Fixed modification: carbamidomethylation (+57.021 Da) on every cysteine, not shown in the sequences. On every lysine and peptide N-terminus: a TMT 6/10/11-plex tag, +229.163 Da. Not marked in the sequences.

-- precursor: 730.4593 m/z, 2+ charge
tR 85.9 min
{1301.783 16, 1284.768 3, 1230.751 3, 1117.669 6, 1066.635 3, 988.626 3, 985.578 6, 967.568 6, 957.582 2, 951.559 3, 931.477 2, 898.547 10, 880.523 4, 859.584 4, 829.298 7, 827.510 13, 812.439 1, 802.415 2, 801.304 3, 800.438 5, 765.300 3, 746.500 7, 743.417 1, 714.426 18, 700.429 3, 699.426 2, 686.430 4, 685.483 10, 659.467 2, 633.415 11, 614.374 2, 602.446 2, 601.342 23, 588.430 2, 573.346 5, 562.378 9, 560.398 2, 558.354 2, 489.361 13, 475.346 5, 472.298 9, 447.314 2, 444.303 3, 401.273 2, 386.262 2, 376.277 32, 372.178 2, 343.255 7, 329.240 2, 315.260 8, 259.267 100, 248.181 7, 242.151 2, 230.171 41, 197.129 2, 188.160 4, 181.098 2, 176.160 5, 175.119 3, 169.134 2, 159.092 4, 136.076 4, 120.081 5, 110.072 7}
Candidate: IEEIIASVK
Chance of being right: 0.99
Close rivals: none in contention
Chemical formula: C61[13C]8H120N12[15N]2O19 | Error: -1.6 ppm | Explained intensity: 49% | Bond coverage: 8 of 8 | Protein: Large ribosomal subunit protein bL12 (rplL, P02394) | Protein positions: 5-13 | Organism: Bacillus subtilis | Precursor neutral mass: 1458.904 Da
Fragment annotation: 376.28 (y1) | 475.35 (y2) | 562.38 (y3) | 633.42 (y4) | 746.50 (y5) | 859.58 (y6) | 988.63 (y7) | 1117.67 (y8) | 343.26 (b1) | 472.30 (b2) | 601.34 (b3) | 714.43 (b4) | 827.51 (b5) | 898.55 (b6) | 985.58 (b7) | 967.57 (b7-18) | 1066.64 (b8-18) | 315.26 (a1) | 444.30 (a2) | 573.35 (a3) | 686.43 (a4) | 957.58 (a7) | 372.18 (internal EEI) | 230.17 (tag ion)

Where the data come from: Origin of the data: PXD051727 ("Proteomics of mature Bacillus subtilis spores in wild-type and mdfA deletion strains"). The sample under study is from Bacillus subtilis PY79. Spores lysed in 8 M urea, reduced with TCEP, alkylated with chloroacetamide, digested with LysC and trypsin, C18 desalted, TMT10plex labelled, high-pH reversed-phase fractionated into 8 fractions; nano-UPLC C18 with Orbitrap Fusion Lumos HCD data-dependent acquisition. Experimental condition: strain: PY79; material: mature spores; extract: high pH reversed-phase peptide fraction; fraction: 5. Proteins were digested with trypsin.